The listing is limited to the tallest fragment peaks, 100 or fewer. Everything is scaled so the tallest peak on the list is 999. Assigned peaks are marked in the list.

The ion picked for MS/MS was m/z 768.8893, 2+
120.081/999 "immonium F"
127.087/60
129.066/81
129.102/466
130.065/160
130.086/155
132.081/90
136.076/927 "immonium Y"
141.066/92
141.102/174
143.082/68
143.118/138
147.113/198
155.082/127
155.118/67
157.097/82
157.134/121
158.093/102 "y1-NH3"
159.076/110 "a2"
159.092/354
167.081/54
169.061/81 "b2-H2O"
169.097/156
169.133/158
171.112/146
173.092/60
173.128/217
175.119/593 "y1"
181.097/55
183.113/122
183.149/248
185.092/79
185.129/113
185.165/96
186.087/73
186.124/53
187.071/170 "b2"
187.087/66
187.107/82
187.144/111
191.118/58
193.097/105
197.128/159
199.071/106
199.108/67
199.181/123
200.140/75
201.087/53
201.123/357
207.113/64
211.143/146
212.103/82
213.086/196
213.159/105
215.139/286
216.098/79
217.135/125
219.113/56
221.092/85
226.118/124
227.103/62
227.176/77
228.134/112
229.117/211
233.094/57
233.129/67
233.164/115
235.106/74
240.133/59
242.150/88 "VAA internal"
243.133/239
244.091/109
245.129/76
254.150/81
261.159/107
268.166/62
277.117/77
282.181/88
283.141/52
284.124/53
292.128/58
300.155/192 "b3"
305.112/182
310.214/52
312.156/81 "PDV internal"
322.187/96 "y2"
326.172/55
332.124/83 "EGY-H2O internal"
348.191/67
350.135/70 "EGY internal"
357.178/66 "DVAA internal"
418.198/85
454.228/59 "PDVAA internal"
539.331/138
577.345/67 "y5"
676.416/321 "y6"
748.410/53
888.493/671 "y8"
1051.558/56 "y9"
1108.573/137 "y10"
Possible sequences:
  ADIEGYPDVAALFR, high
Modified residues: none | Calculated monoisotopic mass: 1535.7620 Da | Mass error: +1.3 ppm | Matched intensity: 35% | Cleavages seen: 9 of 13

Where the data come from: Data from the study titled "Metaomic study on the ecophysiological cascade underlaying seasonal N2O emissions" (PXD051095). Experimental condition: organism: wastewater treatment plant microbial community; extract: total protein, tryptic peptides. The sample was digested using trypsin. Which instrument and fragmentation? Q Exactive Plus and HCD.